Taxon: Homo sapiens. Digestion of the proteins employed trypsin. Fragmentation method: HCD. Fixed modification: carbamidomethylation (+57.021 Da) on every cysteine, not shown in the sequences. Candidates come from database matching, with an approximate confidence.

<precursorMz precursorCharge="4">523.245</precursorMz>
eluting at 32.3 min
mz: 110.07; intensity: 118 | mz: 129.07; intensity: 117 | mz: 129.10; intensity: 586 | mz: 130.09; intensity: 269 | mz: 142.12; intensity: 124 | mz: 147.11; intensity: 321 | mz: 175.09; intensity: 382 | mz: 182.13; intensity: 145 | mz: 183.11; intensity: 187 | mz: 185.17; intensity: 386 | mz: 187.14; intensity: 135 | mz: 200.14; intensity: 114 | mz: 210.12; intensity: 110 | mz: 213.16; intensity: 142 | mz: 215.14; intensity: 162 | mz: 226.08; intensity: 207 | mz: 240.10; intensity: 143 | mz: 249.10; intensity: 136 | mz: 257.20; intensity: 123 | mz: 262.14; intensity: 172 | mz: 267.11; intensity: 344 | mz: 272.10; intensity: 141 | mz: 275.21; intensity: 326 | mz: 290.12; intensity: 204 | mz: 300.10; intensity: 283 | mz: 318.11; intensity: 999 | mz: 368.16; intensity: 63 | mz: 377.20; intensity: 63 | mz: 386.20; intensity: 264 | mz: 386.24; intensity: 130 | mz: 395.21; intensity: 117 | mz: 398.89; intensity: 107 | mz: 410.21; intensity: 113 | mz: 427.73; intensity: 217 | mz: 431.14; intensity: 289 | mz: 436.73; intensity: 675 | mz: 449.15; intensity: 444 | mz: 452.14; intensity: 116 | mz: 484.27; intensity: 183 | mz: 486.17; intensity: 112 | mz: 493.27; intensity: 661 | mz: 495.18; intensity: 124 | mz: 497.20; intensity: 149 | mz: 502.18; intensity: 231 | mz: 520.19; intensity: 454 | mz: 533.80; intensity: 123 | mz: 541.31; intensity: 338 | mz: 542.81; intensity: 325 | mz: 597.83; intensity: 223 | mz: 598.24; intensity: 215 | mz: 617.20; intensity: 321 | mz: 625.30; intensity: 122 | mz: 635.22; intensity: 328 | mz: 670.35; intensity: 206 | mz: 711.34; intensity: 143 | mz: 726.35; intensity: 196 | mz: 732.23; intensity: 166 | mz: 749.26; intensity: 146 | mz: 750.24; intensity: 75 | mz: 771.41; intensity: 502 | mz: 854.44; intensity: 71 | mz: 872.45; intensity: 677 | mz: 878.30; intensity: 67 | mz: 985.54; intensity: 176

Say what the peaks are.
- 147.11: y1 +K
- 275.21: y2 +K
- 541.31: y4 +HE
- 670.35: y5 +E
- 771.41: y6 +T
- 386.20: y6(2+)
- 872.45: y7 +T
- 436.73: y7(2+)
- 985.54: y8 +L
- 493.27: y8(2+)
- 542.81: y9(2+) +V
- 449.15: b3 +WDM(+15.99)
- 520.19: b4 +A
- 635.22: b5 +D
- 749.26: b6 +N
- 878.30: b7 +E
- 129.10: y1-H2O
- 130.09: y1-NH3
- 257.20: y2-H2O
- 386.24: y3-H2O
- 377.20: y6-H2O(2+)
- 854.44: y7-H2O
- 427.73: y7-H2O(2+)
- 484.27: y8-H2O(2+)
- 533.80: y9-H2O(2+)
- 597.83: y10-H2O(2+)
- 431.14: b3-H2O
- 502.18: b4-H2O
- 617.20: b5-H2O
- 732.23: b6-NH3
- 185.17: internal VL-CO
- 187.14: internal LT-CO
- 213.16: internal VL
- 215.14: internal LT
- 249.10: internal EH-H2O
- 267.11: internal EH
- 368.16: internal TEH
- 395.21: internal HEK
- 497.20: internal TEHE
- 110.07: immonium H

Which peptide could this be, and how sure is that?
WDM(+15.99)ADNEQVLTTEHEKK
Confidence in the match: 95%